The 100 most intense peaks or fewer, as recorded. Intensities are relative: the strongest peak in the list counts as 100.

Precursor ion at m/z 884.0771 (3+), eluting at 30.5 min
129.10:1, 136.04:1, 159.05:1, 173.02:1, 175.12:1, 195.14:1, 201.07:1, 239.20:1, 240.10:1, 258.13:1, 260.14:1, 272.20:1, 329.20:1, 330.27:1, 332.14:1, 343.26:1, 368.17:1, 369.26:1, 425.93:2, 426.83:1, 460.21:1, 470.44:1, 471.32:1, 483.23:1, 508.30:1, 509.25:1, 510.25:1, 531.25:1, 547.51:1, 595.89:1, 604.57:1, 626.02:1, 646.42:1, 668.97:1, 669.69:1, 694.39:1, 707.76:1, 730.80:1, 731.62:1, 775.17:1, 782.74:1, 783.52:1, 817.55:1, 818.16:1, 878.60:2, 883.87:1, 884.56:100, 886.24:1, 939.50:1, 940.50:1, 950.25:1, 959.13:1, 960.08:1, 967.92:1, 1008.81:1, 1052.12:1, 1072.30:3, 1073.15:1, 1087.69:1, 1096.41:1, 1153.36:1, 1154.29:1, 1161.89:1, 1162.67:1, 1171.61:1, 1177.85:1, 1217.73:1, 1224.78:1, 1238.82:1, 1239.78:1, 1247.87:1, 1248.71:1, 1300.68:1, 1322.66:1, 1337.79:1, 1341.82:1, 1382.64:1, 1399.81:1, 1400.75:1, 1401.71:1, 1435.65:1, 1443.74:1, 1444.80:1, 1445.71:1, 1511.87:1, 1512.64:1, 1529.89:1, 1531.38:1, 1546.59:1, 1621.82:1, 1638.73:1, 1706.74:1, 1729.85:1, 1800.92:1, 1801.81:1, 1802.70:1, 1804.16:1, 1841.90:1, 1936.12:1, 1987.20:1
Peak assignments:
175.12 y1 +R
508.30 y3 +FW
694.39 y5 +AD
425.93 y6 2+ +R
483.23 y7 2+ +D
547.51 y9 2+ +AG
604.57 y10 2+ +N
668.97 y11 2+ +E
967.92 y16 2+
1096.41 y19 2+ +ASV
1161.89 y20 2+ +M
817.55 y21 3+ +Q
201.07 b2 +AE
329.20 b3 +Q
460.21 b4 +M
531.25 b5 +A
1443.74 b13
1072.30 b20 2+
1238.82 b22 2+ +FW
343.26 y2-H2O
1008.81 y17-NH3 2+
1153.36 y20-NH3 2+
173.02 a2
159.05 imm(W)
509.25 y3 13C
Best candidate: AEQMASVQNAQRENAGDRADFWR - 0.99
Modified residues: none
Monoisotopic mass: 2649.2102 Da
Explained intensity: 11%
Bonds covered: 13 of 22
Species: Mus musculus

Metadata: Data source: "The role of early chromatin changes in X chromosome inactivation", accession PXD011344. The sample was prepared from Mus musculus. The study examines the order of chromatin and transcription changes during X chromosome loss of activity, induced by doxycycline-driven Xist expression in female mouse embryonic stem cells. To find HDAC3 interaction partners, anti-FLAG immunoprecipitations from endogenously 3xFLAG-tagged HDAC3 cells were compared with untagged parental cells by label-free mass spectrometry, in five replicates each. The sample: strain: TX1072 female embryonic stem cell line or derived clone; material: embryonic stem cell nuclear extract; extract: anti-FLAG immunoprecipitation, on-bead digest. Digestion protease: trypsin. Acquisition: HCD on Orbitrap Fusion. Fragment tolerance: 0.5 m/z.